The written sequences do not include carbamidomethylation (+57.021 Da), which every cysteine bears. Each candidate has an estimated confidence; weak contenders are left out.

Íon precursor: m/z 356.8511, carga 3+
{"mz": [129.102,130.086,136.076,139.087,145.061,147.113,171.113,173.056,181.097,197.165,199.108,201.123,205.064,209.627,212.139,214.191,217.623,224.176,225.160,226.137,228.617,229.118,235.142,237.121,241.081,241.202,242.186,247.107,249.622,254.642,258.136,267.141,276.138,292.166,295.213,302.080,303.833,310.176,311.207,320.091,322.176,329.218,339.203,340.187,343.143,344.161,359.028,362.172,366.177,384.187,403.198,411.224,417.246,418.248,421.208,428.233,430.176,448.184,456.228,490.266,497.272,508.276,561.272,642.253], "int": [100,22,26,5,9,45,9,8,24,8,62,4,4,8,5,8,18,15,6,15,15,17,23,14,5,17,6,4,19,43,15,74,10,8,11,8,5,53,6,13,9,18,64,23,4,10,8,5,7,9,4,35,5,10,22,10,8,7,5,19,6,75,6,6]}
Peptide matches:
1) DGM(ox)KIPTYK (prob. 99%)
Modifications: oxidation on M3
Formula: C47H77N11O15S
Precursor mass error: -0.6 ppm
Protein: Serine-protein kinase ATM (ATM, Q13315)
Protein's organism: Homo sapiens
Order not fixed by the main ion series: D1-G2
Peak annotations: y1-H2O at 129.102, y4 at 508.276, y2 at 310.176, y1 at 147.113, y4^2 at 254.642, y3 at 411.224, imm(Y) at 136.076, y1-NH3 at 130.086, y4-H2O at 490.266, b3 at 320.091, internal PTY-H2O at 344.161, b4-CH4SO at 384.187, a2 at 145.061, b2 at 173.056, b3-H2O at 302.080, y2-H2O at 292.166, b4-H2O at 430.176, b4 at 448.184, b5-CH4SO at 497.272, b5 at 561.272, internal PTY at 362.172

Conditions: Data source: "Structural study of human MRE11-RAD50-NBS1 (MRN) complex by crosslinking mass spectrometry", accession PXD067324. The analysed material came from Homo sapiens. The proteins were cleaved with trypsin. The experiment used Orbitrap Exploris 480 as its mass spectrometer. Fragment peaks have been charge-reduced to 1+ wherever their charge could be determined.